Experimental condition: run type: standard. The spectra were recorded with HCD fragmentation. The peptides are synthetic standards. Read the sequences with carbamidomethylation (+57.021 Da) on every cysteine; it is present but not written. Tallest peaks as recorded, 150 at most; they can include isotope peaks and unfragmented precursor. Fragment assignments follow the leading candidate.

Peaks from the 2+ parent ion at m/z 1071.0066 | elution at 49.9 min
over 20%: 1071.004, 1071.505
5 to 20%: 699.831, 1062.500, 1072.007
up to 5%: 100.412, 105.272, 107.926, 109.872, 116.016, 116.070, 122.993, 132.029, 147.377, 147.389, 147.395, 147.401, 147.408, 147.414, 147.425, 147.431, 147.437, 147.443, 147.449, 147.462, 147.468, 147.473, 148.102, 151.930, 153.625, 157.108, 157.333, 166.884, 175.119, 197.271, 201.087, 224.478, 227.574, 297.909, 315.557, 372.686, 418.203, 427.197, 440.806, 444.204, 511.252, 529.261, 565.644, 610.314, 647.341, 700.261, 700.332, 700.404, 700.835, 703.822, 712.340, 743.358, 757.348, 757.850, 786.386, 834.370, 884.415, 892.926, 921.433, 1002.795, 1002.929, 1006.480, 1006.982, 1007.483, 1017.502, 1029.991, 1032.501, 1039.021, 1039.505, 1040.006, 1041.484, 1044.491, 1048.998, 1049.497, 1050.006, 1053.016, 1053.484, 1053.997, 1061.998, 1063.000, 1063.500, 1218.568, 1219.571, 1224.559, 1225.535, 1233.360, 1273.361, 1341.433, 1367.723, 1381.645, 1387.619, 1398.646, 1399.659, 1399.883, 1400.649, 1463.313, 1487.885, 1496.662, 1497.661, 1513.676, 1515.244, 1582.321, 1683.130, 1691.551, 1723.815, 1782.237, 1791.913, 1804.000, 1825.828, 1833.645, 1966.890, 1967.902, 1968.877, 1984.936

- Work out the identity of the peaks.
  175.119 → y1 +R
418.203 → y3 +QD
712.340 → y5 +FF
1398.646 → y10
699.831 → y10(2+)
1513.676 → y11 +D
757.348 → y11(2+)
892.926 → y14(2+) +TAV
921.433 → y15(2+) +G
1006.480 → y17(2+) +AV
201.087 → b2 +EA
529.261 → b6
743.358 → b8 +VD
1723.815 → b15
1966.890 → b17 +QD
157.108 → y1-H2O
1218.568 → y9-NH3
1496.662 → y11-NH3
884.415 → y14-NH3(2+)
511.252 → b6-H2O
610.314 → b7-H2O
1061.998 → parent-H2O(2+)
1071.004 → parent(2+)
700.332 → y10(2+) 13C
700.835 → y10(2+) 13C2
757.850 → y11(2+) 13C
1006.982 → y17(2+) 13C
1007.483 → y17(2+) 13C2
1062.500 → parent-H2O(2+) 13C
1063.000 → parent-H2O(2+) 13C2
1063.500 → parent-H2O(2+) 13C3
1071.505 → parent(2+) 13C
1072.007 → parent(2+) 13C2
1219.571 → y9-NH3 13C
1399.659 → y10 13C
1497.661 → y11-NH3 13C
1967.902 → b17 13C

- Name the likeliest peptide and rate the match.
  EAVGTAVDYGYFRFFQDR (confident)

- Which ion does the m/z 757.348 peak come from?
  The peak at m/z 757.348 is the ion y11(2+), which here means the last 11 residues (DYGYFRFFQDR), charge 2+.

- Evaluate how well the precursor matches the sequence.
  Taking 1071.0080 as the calculated m/z, the error equals -1.3 ppm.

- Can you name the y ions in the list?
  y1, y3, y5, y10, y11, y14, y15 and y17.